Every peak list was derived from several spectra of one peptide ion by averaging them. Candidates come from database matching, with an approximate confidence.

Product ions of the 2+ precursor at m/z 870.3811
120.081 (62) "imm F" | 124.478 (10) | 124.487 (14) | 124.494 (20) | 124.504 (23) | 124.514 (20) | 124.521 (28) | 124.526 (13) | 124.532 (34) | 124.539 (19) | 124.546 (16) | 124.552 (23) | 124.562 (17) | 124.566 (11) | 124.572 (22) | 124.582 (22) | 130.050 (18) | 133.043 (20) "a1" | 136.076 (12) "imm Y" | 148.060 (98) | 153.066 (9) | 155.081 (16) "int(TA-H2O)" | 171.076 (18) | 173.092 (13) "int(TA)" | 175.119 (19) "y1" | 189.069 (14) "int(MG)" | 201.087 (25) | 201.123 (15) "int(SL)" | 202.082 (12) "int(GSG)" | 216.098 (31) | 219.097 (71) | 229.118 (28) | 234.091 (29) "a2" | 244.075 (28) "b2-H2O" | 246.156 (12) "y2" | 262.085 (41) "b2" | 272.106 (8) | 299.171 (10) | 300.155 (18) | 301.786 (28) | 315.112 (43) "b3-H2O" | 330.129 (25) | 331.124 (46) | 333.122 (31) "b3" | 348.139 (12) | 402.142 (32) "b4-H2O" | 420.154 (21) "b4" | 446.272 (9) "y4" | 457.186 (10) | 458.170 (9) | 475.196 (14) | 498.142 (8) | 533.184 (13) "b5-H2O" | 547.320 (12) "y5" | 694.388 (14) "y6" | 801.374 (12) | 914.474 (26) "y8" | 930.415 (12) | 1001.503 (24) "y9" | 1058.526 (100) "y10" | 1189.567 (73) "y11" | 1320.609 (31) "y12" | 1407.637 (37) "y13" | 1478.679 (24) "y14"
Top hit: C[Carbamidomethyl]TASMMGSGYFTSLAR (confidence 99%)
PTMs: carbamidomethylation on C1; Chemical formula: C72H114N20O24S3; Calculated mass: 1738.7477 Da; Matched intensity: 49%; Cleavages seen: 12 of 15; Organism: Escherichia coli

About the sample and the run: Sample from Escherichia coli. The fragments were produced by HCD.